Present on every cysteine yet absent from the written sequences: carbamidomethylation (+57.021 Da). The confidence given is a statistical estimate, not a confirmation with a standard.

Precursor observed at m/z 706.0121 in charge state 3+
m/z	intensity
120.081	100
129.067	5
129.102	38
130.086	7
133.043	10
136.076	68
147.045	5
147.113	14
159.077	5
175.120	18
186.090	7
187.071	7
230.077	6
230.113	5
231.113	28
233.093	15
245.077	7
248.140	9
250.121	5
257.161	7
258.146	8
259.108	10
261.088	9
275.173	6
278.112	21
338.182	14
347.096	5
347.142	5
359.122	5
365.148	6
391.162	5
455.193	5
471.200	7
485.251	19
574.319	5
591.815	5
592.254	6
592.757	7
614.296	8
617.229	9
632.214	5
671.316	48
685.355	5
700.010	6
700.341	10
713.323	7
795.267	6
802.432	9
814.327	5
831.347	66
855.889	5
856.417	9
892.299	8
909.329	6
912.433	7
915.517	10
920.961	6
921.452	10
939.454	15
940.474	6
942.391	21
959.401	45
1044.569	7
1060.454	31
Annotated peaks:
  147.113 y1+ +K
  275.173 y2+ +Q
  574.319 y5+ +EGI
  802.432 y7+ +EV
  915.517 y8+ +L
  1044.569 y9+ +E
  685.355 y12++ +STH
  920.961 y16++
  129.102 y1-H2O+
  130.086 y1-NH3+
  257.161 y2-H2O+
  258.146 y2-NH3+
  259.108 b2-NH3+
  617.229 b5-NH3+
  592.254 b10-H2O++
  713.323 b12-H2O++
  855.889 b15-H2O++
  912.433 b16-H2O++
  248.140 a2+
  700.010 precursor-H2O+++
  700.341 precursor-NH3+++
  359.122 int END
  391.162 int FEN
  455.193 int STHE
  120.081 imm F
  592.757 b10-H2O++ 13C
Hits:
* QFENDLSTHELEVEGIQK: 0.99
Modifications: none | Chemical formula: C91H142N24O34 | Mass error: +1.2 ppm | Intensity explained: 35% | Order taken from the database: Q1-F2, E3-L6, S7-H9, E12-V13, E14-I16

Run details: The enzyme used for digestion was trypsin. Spectrometer: Q Exactive HF.